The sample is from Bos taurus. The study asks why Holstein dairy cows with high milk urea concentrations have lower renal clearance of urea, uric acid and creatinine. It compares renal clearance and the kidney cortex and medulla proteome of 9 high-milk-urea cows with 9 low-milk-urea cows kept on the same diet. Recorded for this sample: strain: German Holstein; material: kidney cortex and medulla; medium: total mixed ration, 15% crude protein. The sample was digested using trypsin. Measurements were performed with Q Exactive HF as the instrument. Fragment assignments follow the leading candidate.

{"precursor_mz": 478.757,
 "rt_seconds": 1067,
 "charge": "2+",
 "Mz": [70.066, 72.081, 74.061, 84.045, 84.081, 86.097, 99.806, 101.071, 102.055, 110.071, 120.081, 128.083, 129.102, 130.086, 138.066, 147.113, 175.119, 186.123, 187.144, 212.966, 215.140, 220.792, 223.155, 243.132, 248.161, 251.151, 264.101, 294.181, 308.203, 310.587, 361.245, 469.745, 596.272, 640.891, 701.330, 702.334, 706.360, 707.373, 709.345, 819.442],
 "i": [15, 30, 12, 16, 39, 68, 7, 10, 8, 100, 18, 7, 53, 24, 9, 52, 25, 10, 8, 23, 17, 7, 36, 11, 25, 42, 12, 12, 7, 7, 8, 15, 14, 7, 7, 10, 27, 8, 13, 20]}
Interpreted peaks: immonium T at 74.061, immonium E-H2O at 84.045, immonium K-NH3 at 84.081, immonium L/I at 86.097, immonium E at 102.055, immonium H at 110.071, y1-H2O at 129.102, y1-NH3 at 130.086, y1 at 147.113, internal LT-CO at 187.144, internal LT at 215.140, a2 at 223.155, internal LE at 243.132, y2 at 248.161, b2 at 251.151, y3 at 361.245, precursor-H2O 2+ at 469.745, b5 at 596.272, y6 at 706.360, b6 at 709.345, y7 at 819.442
Plausible peptides: {"HLESELTK": "99%"}
Mods: none | Calculated monoisotopic mass: 955.4975 Da | Bonds covered: 5 of 7 | From protein: GRAM domain containing 1B (GRAMD1B, A0A3Q1LXS5) | Protein positions: 760-767 | Organism: Bos taurus